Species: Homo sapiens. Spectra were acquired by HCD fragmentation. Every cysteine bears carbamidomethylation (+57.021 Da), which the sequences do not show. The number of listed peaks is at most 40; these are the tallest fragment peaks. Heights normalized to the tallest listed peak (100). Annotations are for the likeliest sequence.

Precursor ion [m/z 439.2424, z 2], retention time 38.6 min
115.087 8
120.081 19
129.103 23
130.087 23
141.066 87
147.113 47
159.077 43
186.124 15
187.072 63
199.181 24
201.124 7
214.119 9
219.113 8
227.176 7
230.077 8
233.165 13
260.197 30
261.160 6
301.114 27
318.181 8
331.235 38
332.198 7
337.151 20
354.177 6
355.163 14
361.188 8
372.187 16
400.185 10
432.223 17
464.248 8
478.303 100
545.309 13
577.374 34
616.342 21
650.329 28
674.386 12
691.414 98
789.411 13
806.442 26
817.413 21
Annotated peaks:
immonium F 120.081
y1-H2O 129.103
y1-NH3 130.087
y1 147.113
a2 159.077
internal-NV-CO 186.124
b2 187.072
internal-NV 214.119
internal-FA 219.113
internal-DN 230.077
y2 260.197
b3 301.114
internal-VFA 318.181
y3 331.235
internal-FAL 332.198
internal-NVF 361.188
a4 372.187
b4 400.185
internal-NVFA 432.223
y4 478.303
y5 577.374
y6-NH3 674.386
y6 691.414
y7-NH3 789.411
y7 806.442
Ranking: {"ADNVFALK": 0.99}
Modified residues: none
Calculated mass: 876.4705 Da
Error: -0.3 ppm
Taxon: Homo sapiens
Observed mass: 876.470 Da
Order not fixed by the main ion series: none